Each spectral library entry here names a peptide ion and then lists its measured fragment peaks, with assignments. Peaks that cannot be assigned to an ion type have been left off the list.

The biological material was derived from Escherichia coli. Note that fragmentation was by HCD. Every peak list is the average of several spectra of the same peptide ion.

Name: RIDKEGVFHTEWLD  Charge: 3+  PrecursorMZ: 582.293
(120.081 183) "immonium F"
(134.045 287) "y1"
(159.092 841) "immonium W"
(247.129 184) "y2"
(285.135 88) "internal FH"
(385.220 249) "b3"
(513.314 72) "b4"
(541.791 344) "b9++"
(592.316 210) "b10++"
(647.831 438) "b11-H2O++"
(656.836 999) "b11++"
(740.871 191) "b12-H2O++"
(749.876 449) "b12++"
(798.445 70) "b7"
(945.516 91) "b8"
Match probability: 99%